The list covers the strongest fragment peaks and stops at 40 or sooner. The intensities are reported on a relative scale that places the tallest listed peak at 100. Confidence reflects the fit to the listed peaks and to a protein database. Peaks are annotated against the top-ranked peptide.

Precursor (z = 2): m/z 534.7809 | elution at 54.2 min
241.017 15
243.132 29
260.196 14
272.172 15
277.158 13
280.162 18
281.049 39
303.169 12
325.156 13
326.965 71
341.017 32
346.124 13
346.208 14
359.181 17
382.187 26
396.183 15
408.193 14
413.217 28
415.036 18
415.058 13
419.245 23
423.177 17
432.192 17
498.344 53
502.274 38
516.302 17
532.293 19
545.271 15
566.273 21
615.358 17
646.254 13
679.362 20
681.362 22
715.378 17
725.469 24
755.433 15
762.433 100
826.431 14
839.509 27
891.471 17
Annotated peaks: [(272.172, "y2"), (419.245, "y3"), (566.273, "y4"), (679.362, "y5"), (826.431, "y6"), (243.132, "b2"), (762.433, "y6-CH4SO"), (891.471, "y7-CH4SO")]
Call: LEFLM(ox)FPR (90%)
Modifications: oxidation on M5
Theoretical neutral mass: 1067.5474 Da
Mass error: -0.1 ppm
Cleavages seen: 5 of 7
Observed mass: 1067.547 Da
Stretches of unproven order: L1-E2, P7-R8

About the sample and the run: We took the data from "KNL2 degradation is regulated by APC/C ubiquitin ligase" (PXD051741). Sample source (organism): Arabidopsis thaliana. The sample: extract: IgG bead affinity purification, in-gel tryptic digest. Enzymatic digestion was performed using trypsin. Analysis was carried out on maXis.